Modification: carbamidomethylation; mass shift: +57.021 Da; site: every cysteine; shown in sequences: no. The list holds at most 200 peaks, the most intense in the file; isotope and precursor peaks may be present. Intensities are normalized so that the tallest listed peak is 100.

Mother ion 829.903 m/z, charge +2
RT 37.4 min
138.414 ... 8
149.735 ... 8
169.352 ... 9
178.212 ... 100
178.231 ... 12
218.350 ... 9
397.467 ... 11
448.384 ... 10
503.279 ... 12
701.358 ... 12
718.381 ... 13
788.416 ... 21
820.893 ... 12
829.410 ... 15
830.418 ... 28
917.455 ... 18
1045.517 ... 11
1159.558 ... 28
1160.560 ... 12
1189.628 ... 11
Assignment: EQK[GG]NQEADVQEVK 99%
Molecular formula: C67H111N21O28
Theoretical neutral mass: 1657.7907 Da
Intensity explained: 35%
Measured neutral mass: 1657.791 Da
Stretches of unproven order: E1-Q2, A7-V9, Q10-K13
Annotated peaks:
y10: 1159.558
y7: 788.416
y8: 917.455
y10 iso1: 1160.560
y4: 503.279
p-H2O^2+: 820.893
y11^2+: 701.358
y9: 1045.517

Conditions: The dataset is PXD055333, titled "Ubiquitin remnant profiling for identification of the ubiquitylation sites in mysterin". The sample was taken from Homo sapiens. Recorded for this sample: strain: HEK293T; material: cells; genotype: mysterin RZ finger mutant (H4509A) overexpression; extract: K-ε-GG ubiquitin remnant peptide enrichment. Digestion enzyme: trypsin. Note that the data were acquired on Orbitrap Fusion Lumos with HCD fragmentation.